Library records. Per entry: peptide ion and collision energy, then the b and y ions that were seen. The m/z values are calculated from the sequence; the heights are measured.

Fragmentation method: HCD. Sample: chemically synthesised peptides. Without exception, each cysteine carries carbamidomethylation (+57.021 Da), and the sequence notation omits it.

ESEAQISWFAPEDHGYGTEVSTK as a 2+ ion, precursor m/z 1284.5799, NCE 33
147.1128 136 y1
217.0819 277 b2
248.1605 75 y2
335.1925 332 y3
346.1245 252 b3
417.1616 177 b4
434.2609 122 y4
545.2202 346 b5
563.3035 82 y5
658.3043 132 b6
721.3727 180 y7
745.3363 100 b7
745.8416 109 y14^2+
941.4575 490 y9
1078.5164 807 y10
1193.5433 165 y11
1419.6387 999 y13
1490.6758 513 y14
1637.7441 343 y15
1910.8556 181 y17

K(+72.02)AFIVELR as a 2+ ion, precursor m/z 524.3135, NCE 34
175.1190 607 y1
272.1605 544 b2
288.2030 182 y2
417.2456 154 y3
419.2289 380 b3
424.2554 239 y7^2+
516.3140 392 y4
629.3981 187 y5
776.4665 999 y6
847.5036 526 y7

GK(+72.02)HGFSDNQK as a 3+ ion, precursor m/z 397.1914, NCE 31
147.1128 280 y1
195.1108 46 y3^2+
198.1055 178 b3^2+
226.6162 70 b4^2+
258.1448 430 b2
275.1714 116 y2
296.1403 124 y5^2+
300.1505 86 b5^2+
343.6665 98 b6^2+
389.2143 478 y3
395.2037 129 b3
401.1799 137 b7^2+
452.2252 220 b4
458.2014 89 b8^2+
466.7147 188 y8^2+
504.2412 570 y4
566.7727 66 y9^2+
591.2733 999 y5
599.2936 98 b5
686.3256 87 b6
738.3417 38 y6
795.3632 114 y7
801.3526 96 b7
915.3955 15 b8
932.4221 6 y8

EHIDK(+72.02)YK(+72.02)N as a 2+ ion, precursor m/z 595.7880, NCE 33
133.0608 701 y1
267.1088 375 b2
333.1768 536 y2
348.1716 26 b5^2+
380.1928 380 b3
406.1953 282 y5^2+
495.2198 233 b4
496.2402 64 y3
529.7613 20 b7^2+
695.3359 868 b5
858.3992 999 b6
1058.5153 217 b7